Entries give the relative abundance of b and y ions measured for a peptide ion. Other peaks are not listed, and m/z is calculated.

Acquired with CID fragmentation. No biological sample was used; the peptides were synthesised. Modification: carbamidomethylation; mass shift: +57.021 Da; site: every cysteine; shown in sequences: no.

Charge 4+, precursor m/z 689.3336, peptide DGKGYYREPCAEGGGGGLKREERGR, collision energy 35
216.11 = 5 y5^3
232.14 = 61 y2
259.15 = 43 y4^2
261.12 = 8 b5^2
268.15 = 6 y6^3
280.80 = 8 b7^3
301.15 = 82 b3
323.67 = 36 y5^2
356.17 = 9 b9^3
358.17 = 142 b4
367.55 = 13 y9^3
388.24 = 129 y3
401.72 = 46 y6^2
409.51 = 13 b10^3
420.70 = 43 b7^2
424.57 = 48 y12^3
433.19 = 13 b11^3
443.58 = 88 y13^3
465.77 = 35 y7^2
476.21 = 89 b12^3
485.22 = 119 b8^2
486.59 = 114 y14^3
495.21 = 16 b13^3
510.27 = 85 y15^3
517.28 = 163 y4
521.24 = 268 b5
522.31 = 79 y8^2
533.23 = 89 b15^3
550.82 = 58 y9^2
563.61 = 79 y16^3
571.24 = 57 b17^3
579.33 = 90 y10^2
595.96 = 704 y17^3
607.84 = 206 y11^2
608.94 = 121 b18^3
613.77 = 255 b10^2
636.35 = 236 y12^2
638.98 = 264 y18^3
649.29 = 255 b11^2
651.64 = 677 b19^3
664.86 = 999 y13^2
684.30 = 7 b6
691.01 = 21 y19^3
703.67 = 57 b20^3
713.81 = 304 b12^2
729.38 = 803 y14^2
742.32 = 108 b13^2
764.90 = 780 y15^2
770.83 = 45 b14^2
789.70 = 248 b22^3
802.43 = 56 y6
827.85 = 51 b16^2
840.40 = 99 b7
841.73 = 159 b23^3
844.92 = 120 y16^2
856.36 = 29 b17^2
860.74 = 174 b24^3
861.43 = 216 y23^3
880.43 = 44 y24^3
893.44 = 578 y17^2
912.90 = 40 b18^2
930.52 = 15 y7
957.96 = 78 y18^2
969.44 = 353 b8
1036.01 = 11 y19^2
1043.61 = 7 y8
1055.00 = 12 b20^2
1066.50 = 4 b9
1117.55 = 11 y20^2
1119.52 = 82 b21^2
1226.53 = 28 b10
1227.59 = 7 y22^2
1291.64 = 1 y23^2
1297.56 = 20 b11
1426.61 = 16 b12
1483.63 = 14 b13
1540.65 = 3 b14

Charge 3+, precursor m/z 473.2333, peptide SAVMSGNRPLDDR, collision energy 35
159.08 = 63 b2
175.12 = 23 y1
203.09 = 9 y3^2
258.14 = 137 b3
290.15 = 77 y2
308.16 = 8 y5^2
386.21 = 18 y6^2
389.19 = 61 b4
402.20 = 25 b8^2
405.17 = 5 y3
443.23 = 36 y7^2
450.72 = 20 b9^2
476.22 = 1 b5
507.26 = 5 b10^2
515.26 = 508 y9^2
518.26 = 5 y4
533.24 = 8 b6
564.78 = 23 b11^2
580.78 = 999 y10^2
615.31 = 32 y5
622.29 = 14 b12^2
630.31 = 490 y11^2
647.28 = 13 b7
665.83 = 11 y12^2
771.41 = 2 y6
803.38 = 4 b8
885.45 = 4 y7

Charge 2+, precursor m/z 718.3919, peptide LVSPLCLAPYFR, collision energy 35
213.16 = 13 b2
300.19 = 39 b3
322.19 = 6 y2
383.72 = 1 y6^2
397.24 = 4 b4
463.73 = 7 y7^2
485.25 = 11 y3
510.33 = 18 b5
520.27 = 11 y8^2
568.80 = 866 y9^2
582.30 = 372 y4
612.32 = 999 y10^2
653.34 = 190 y5
661.85 = 11 y11^2
670.36 = 36 b6
766.42 = 97 y6
783.44 = 83 b7
854.48 = 185 b8
926.46 = 122 y7
951.53 = 4 b9
1039.54 = 19 y8
1114.60 = 7 b10
1136.59 = 175 y9
1223.62 = 158 y10
1261.66 = 18 b11
1322.69 = 1 y11

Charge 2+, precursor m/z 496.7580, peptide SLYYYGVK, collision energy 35
147.11 = 6 y1
201.12 = 213 b2
246.18 = 4 y2
303.20 = 27 y3
315.17 = 1 y5^2
364.19 = 81 b3
396.70 = 92 y6^2
453.24 = 29 y7^2
466.27 = 66 y4
527.25 = 23 b4
629.33 = 233 y5
690.31 = 17 b5
747.33 = 5 b6
792.39 = 999 y6
846.40 = 34 b7
905.48 = 4 y7

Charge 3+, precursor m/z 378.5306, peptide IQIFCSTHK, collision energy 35
147.11 = 16 y1
193.11 = 2 y3^2
242.15 = 175 b2
284.17 = 6 y2
316.64 = 13 y5^2
355.23 = 26 b3
385.22 = 5 y3
390.18 = 83 y6^2
446.72 = 999 y7^2
472.25 = 47 y4
494.24 = 19 b8^2
502.30 = 384 b4
510.75 = 280 y8^2
632.28 = 41 y5
662.33 = 1 b5
779.35 = 16 y6
850.41 = 2 b7
892.43 = 1 y7

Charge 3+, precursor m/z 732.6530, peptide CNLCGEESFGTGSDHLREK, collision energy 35
273.17 = 6 y4^2
275.08 = 103 b2
276.16 = 53 y2
341.70 = 156 y5^2
388.16 = 230 b3
399.22 = 19 y6^2
432.26 = 80 y3
471.24 = 37 y8^2
545.34 = 95 y4
548.20 = 65 b4
550.28 = 207 y10^2
605.22 = 47 b5
623.81 = 55 y11^2
667.33 = 124 y12^2
682.40 = 79 y5
731.85 = 1 y13^2
796.37 = 100 y14^2
797.43 = 29 y6
824.88 = 760 y15^2
826.31 = 196 b15^2
863.30 = 21 b7
882.85 = 25 b16^2
884.46 = 25 y7
904.90 = 999 y16^2
941.48 = 42 y8
950.33 = 28 b8
960.90 = 53 b17^2
961.44 = 701 y17^2
1018.46 = 51 y18^2
1042.53 = 17 y9
1097.40 = 11 b9
1099.55 = 18 y10
1154.42 = 40 b10
1246.62 = 11 y11
1255.47 = 6 b11
1333.65 = 3 y12
1591.73 = 1 y14

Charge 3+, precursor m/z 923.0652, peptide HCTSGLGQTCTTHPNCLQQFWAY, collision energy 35
272.10 = 3 b5^2
298.10 = 13 b2
357.16 = 13 b7^2
399.14 = 6 b3
421.18 = 18 b8^2
439.20 = 202 y3
471.71 = 22 b9^2
486.18 = 16 b4
543.20 = 40 b5
551.72 = 8 b10^2
586.27 = 190 y4
652.77 = 20 b12^2
656.28 = 63 b6
713.30 = 37 b7
714.32 = 218 y5
721.30 = 248 b13^2
732.33 = 56 y11^2
769.83 = 30 b14^2
782.85 = 63 y12^2
826.85 = 180 b15^2
833.38 = 455 y13^2
841.36 = 75 b8
842.38 = 191 y6
906.86 = 210 b16^2
913.39 = 58 y14^2
942.41 = 41 b9
955.47 = 44 y7
963.41 = 456 b17^2
963.92 = 456 y15^2
1027.44 = 999 b18^2
1027.95 = 999 y16^2
1113.00 = 30 y18^2
1115.50 = 55 y8
1141.51 = 21 y19^2
1185.03 = 43 y20^2
1203.49 = 11 b11
1229.54 = 349 y9
1304.54 = 26 b12
1315.56 = 5 y22^2
1326.59 = 23 y10
1463.65 = 11 y11
1538.65 = 3 b14
1564.70 = 7 y12
1652.69 = 2 b15
1665.75 = 2 y13
1825.78 = 4 y14

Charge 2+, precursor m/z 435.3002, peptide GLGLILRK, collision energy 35
147.11 = 321 y1
171.11 = 208 b2
228.13 = 369 b3
265.19 = 48 y4^2
303.21 = 145 y2
341.22 = 376 b4
350.25 = 999 y6^2
362.25 = 76 b7^2
406.79 = 381 y7^2
416.30 = 856 y3
454.30 = 115 b5
529.38 = 842 y4
567.39 = 73 b6
642.47 = 165 y5
699.49 = 647 y6
723.49 = 393 b7
812.57 = 9 y7

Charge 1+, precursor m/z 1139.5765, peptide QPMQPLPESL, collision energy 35
348.18 = 2 y3
357.16 = 118 b3
445.23 = 622 y4
485.22 = 85 b4
558.31 = 25 y5
582.27 = 5 b5
655.37 = 999 y6
695.35 = 383 b6
783.42 = 163 y7
792.41 = 11 b7
914.47 = 143 y8
921.45 = 102 b8
1008.48 = 164 b9
1011.52 = 82 y9

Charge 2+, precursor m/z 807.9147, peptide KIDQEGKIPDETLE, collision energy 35
242.19 = 8 b2
261.14 = 8 y2
357.21 = 60 b3
362.19 = 11 y3
400.22 = 14 b7^2
485.27 = 22 b4
491.23 = 28 y4
501.26 = 6 y9^2
505.29 = 8 b9^2
606.26 = 7 y5
614.31 = 76 b5
627.32 = 57 b11^2
671.34 = 48 b6
677.85 = 235 b12^2
687.33 = 5 y12^2
703.31 = 632 y6
734.39 = 999 b13^2
799.43 = 263 b7
816.40 = 57 y7
912.51 = 610 b8
944.49 = 22 y8
1001.51 = 117 y9
1009.57 = 22 b9
1124.59 = 95 b10
1130.56 = 45 y10
1253.64 = 44 b11
1258.62 = 61 y11
1354.68 = 11 b12
1373.64 = 67 y12
1467.77 = 5 b13
1486.73 = 29 y13

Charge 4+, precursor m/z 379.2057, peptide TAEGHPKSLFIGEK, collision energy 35
147.11 = 75 y1
167.09 = 34 y3^2
173.09 = 218 b2
223.63 = 140 y4^2
241.13 = 3 b7^3
248.61 = 54 b5^2
270.14 = 13 b8^3
276.16 = 23 y2
297.14 = 68 b6^2
297.17 = 68 y5^2
302.13 = 31 b3
307.85 = 24 y8^3
333.18 = 999 y3
340.20 = 65 y9^3
356.85 = 663 b10^3
359.16 = 14 b4
361.19 = 166 b7^2
394.55 = 208 b11^3
397.23 = 22 y7^2
404.90 = 114 y11^3
413.56 = 18 b12^3
446.26 = 472 y4
447.91 = 839 y12^3
456.57 = 29 b13^3
461.24 = 86 b9^2
461.27 = 86 y8^2
471.59 = 946 y13^3
496.22 = 88 b5
509.80 = 211 y9^2
534.78 = 949 b10^2
591.32 = 16 b11^2
593.27 = 35 b6
593.33 = 35 y5
606.84 = 76 y11^2
619.83 = 9 b12^2
671.36 = 12 y12^2
721.36 = 12 b7
793.45 = 6 y7
1018.59 = 1 y9

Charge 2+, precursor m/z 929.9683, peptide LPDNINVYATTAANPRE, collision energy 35
304.16 = 4 y2
326.17 = 28 b3
401.21 = 268 y3
440.21 = 126 b4
515.26 = 184 y4
547.27 = 18 y10^2
553.30 = 159 b5
586.29 = 210 y5
657.33 = 232 y6
667.34 = 108 b6
710.36 = 41 y13^2
758.38 = 259 y7
766.41 = 242 b7
767.39 = 94 y14^2
856.44 = 329 b16^2
859.43 = 434 y8
873.43 = 182 y16^2
1000.51 = 70 b9
1093.53 = 999 y10
1101.56 = 28 b10
1192.60 = 253 y11
1202.61 = 46 b11
1273.64 = 66 b12
1306.64 = 540 y12
1344.68 = 70 b13
1419.72 = 61 y13
1458.72 = 102 b14
1533.77 = 36 y14
1555.78 = 6 b15
1648.79 = 31 y15

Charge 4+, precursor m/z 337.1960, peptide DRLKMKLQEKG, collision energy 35
167.09 = 50 y3^2
193.11 = 16 b3^2
204.13 = 189 y2
215.46 = 87 b5^3
231.12 = 37 y4^2
234.81 = 67 y6^3
257.16 = 147 b4^2
258.15 = 92 b6^3
272.14 = 999 b2
287.66 = 211 y5^2
295.85 = 210 b7^3
321.19 = 224 y8^3
338.54 = 20 b8^3
351.71 = 665 y6^2
358.88 = 272 y9^3
381.55 = 889 b9^3
385.22 = 833 b3
386.73 = 634 b6^2
410.92 = 284 y10^3
424.25 = 444 b10^3
443.27 = 457 b7^2
461.24 = 169 y4
481.28 = 253 y8^2
507.30 = 246 b8^2
513.31 = 296 b4
537.82 = 36 y9^2
571.82 = 342 b9^2
574.32 = 556 y5
635.87 = 1 b10^2
644.35 = 68 b5
702.41 = 70 y6
772.45 = 4 b6
833.45 = 3 y7
885.53 = 1 b7

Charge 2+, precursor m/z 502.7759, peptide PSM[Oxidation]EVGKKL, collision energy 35
185.09 = 38 b2
260.20 = 214 y2
332.13 = 32 b3
373.18 = 6 b7^2
388.29 = 39 y3
410.73 = 78 y7^2
437.23 = 999 b8^2
445.31 = 184 y4
454.25 = 160 y8^2
461.17 = 122 b4
544.38 = 114 y5
560.24 = 158 b5
617.26 = 29 b6
673.42 = 72 y6
745.35 = 260 b7
820.46 = 92 y7
873.45 = 21 b8
907.49 = 70 y8